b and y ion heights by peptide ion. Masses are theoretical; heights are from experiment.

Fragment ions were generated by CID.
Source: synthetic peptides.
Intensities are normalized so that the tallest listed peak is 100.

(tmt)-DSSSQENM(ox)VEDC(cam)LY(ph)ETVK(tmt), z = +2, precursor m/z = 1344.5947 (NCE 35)
376.276; 15 y1
432.229; 8 b2
475.344; 12 y2
519.261; 8 b3
576.392; 89 y3
606.293; 16 b4
705.434; 33 y4
733.328; 2 y9 2+
734.352; 43 b5
782.862; 8 y10 2+
856.380; 5 y11 2+
863.394; 83 b6
913.401; 4 y12 2+
948.464; 37 y5
977.437; 49 b7
1041.952; 7 y14 2+
1061.548; 27 y6
1085.468; 19 y15 2+
1124.473; 37 b8
1128.984; 13 y16 2+
1172.500; 20 y17 2+
1221.579; 78 y7
1223.541; 54 b9
1336.606; 8 y8
1352.584; 9 b10
1465.648; 25 y9
1467.611; 100 b11
1564.717; 27 y10
1627.641; 18 b12
1711.752; 13 y11
1740.725; 9 b13
1825.795; 23 y12
1954.838; 4 y13
1983.755; 14 b14

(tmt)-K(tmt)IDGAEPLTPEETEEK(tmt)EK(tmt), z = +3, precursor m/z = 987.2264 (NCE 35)
350.760; 1 b2 2+
376.276; 33 y1
408.273; 22 b3 2+
431.792; 7 y3 2+
436.784; 5 b4 2+
472.302; 6 b5 2+
496.313; 9 y4 2+
505.318; 6 y2
536.824; 28 b6 2+
560.834; 3 y5 2+
585.350; 27 b7 2+
587.428; 17 b1
611.358; 13 y6 2+
641.892; 16 b8 2+
675.879; 20 y7 2+
692.416; 15 b9 2+
700.512; 12 b2
740.401; 5 y8 2+
740.942; 5 b10 2+
788.927; 57 y9 2+
805.464; 3 b11 2+
815.539; 73 b3
839.451; 26 y10 2+
862.576; 8 y3
869.985; 10 b12 2+
872.561; 10 b4
895.993; 6 y11 2+
920.509; 6 b13 2+
943.598; 50 b5
944.519; 100 y12 2+
991.619; 3 y4
1009.041; 3 y13 2+
1044.559; 8 y14 2+
1049.551; 3 b15 2+
1072.640; 87 b6
1120.661; 6 y5
1130.583; 7 y16 2+
1169.693; 6 b7
1187.125; 43 y17 2+
1221.709; 8 y6
1228.180; 10 b16 2+
1282.777; 12 b8
1292.702; 26 b17 2+
1350.752; 5 y7
1383.825; 17 b9
1479.794; 3 y8
1480.878; 1 b10
1576.847; 38 y9
1609.920; 2 b11
1677.895; 2 y10
1738.963; 2 b12
1888.031; 5 y12
1969.053; 1 b14

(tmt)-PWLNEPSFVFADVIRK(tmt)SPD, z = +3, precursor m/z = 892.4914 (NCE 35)
318.130; 2 y3
327.223; 1 b1
416.248; 1 y5 2+
472.790; 6 y6 2+
513.302; 33 b2
522.324; 88 y7 2+
579.838; 10 y8 2+
615.356; 5 y9 2+
626.386; 32 b3
675.387; 23 y4
688.890; 11 y10 2+
738.425; 7 y11 2+
740.429; 35 b4
811.959; 15 y12 2+
831.489; 13 y5
855.475; 13 y13 2+
869.472; 100 b5
904.001; 95 y14 2+
944.573; 8 y6
966.525; 4 b6
968.523; 20 y15 2+
1001.043; 12 b15 2+
1025.544; 83 y16 2+
1043.641; 23 y7
1053.557; 14 b7
1082.086; 24 y17 2+
1158.668; 14 y8
1175.126; 23 y18 2+
1179.672; 4 b16 2+
1200.625; 15 b8
1223.188; 68 b17 2+
1229.705; 10 y9
1271.715; 2 b18 2+
1299.693; 17 b9
1376.774; 13 y10
1446.762; 4 b10
1475.842; 5 y11
1517.799; 2 b11
1632.826; 24 b12
1806.995; 7 y14
1844.978; 1 b14

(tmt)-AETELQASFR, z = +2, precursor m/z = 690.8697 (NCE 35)
301.207; 15 b1
322.187; 3 y2
409.219; 4 y3
430.250; 23 b2
480.257; 7 y4
531.298; 9 b3
608.315; 9 y5
660.340; 100 b4
721.399; 49 y6
773.424; 29 b5
850.442; 12 y7
901.483; 38 b6
951.489; 42 y8
972.520; 27 b7
1059.552; 17 b8
1080.532; 27 y9
1206.620; 10 b9

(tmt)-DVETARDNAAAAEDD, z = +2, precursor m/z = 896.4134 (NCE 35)
345.197; 6 b1
444.266; 2 b2
508.764; 6 b7 2+
565.786; 5 b8 2+
573.308; 7 b3
591.226; 1 y6
601.304; 5 b9 2+
636.823; 11 b10 2+
672.341; 21 b11 2+
674.356; 3 b4
707.860; 16 b12 2+
745.393; 3 b5
772.381; 33 b13 2+
776.306; 2 y8
829.895; 100 b14 2+
1016.521; 10 b7
1047.434; 1 y10
1118.471; 2 y11
1130.564; 1 b8
1201.601; 3 b9
1219.519; 6 y12
1272.638; 2 b10
1343.675; 2 b11
1348.561; 2 y13
1414.712; 2 b12
1447.630; 5 y14

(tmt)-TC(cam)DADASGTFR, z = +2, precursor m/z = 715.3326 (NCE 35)
322.187; 1 y2
331.218; 4 b1
480.257; 2 y4
491.249; 3 b2
550.227; 2 y10 2+
567.289; 3 y5
606.275; 58 b3
638.326; 100 y6
677.313; 5 b4
753.353; 3 y7
792.340; 88 b5
824.390; 53 y8
863.377; 7 b6
939.417; 4 y9
950.409; 6 b7
1007.430; 4 b8
1099.447; 8 y10
1108.478; 6 b9
1255.546; 6 b10

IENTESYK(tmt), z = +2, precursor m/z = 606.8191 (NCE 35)
243.134; 8 b2
357.177; 7 b3
376.276; 68 y1
378.210; 2 y4 2+
428.734; 3 y5 2+
458.225; 13 b4
485.756; 24 y6 2+
539.339; 41 y2
550.277; 10 y7 2+
587.267; 64 b5
626.371; 100 y3
674.299; 11 b6
755.414; 24 y4
837.362; 10 b7
856.461; 13 y5
970.504; 23 y6

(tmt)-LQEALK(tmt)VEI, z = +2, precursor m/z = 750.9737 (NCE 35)
343.254; 10 b1
415.781; 6 y5 2+
471.313; 10 b2
571.371; 60 b6 2+
600.355; 17 b3
620.905; 36 b7 2+
671.393; 24 b4
685.426; 100 b8 2+
717.471; 11 y4
784.477; 9 b5
830.555; 8 y5
901.592; 19 y6
1030.635; 10 y7
1141.734; 6 b6
1158.693; 15 y8

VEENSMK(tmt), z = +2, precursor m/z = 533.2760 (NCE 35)
229.118; 22 b2
354.699; 3 y4 2+
358.161; 14 b3
376.276; 100 y1
419.221; 32 y5 2+
472.204; 15 b4
483.742; 15 y6 2+
507.316; 59 y2
559.236; 16 b5
594.348; 27 y3
690.276; 24 b6
708.391; 32 y4
837.434; 34 y5

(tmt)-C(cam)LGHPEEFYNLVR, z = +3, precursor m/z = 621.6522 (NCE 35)
274.187; 2 y2
349.186; 16 b4 2+
387.271; 2 y3
390.201; 6 b1
397.713; 2 b5 2+
406.227; 2 y6 2+
462.234; 14 b6 2+
501.314; 11 y4
503.285; 11 b2
526.755; 18 b7 2+
535.269; 1 y8 2+
560.306; 28 b3
583.796; 97 y9 2+
600.289; 63 b8 2+
652.325; 3 y10 2+
664.378; 18 y5
680.836; 3 y11 2+
681.821; 3 b9 2+
697.365; 100 b4
737.378; 2 y12 2+
738.843; 9 b10 2+
794.418; 2 b5
795.385; 13 b11 2+
811.446; 25 y6
923.461; 2 b6
940.489; 38 y7
1052.503; 2 b7
1069.531; 12 y8
1166.584; 15 y9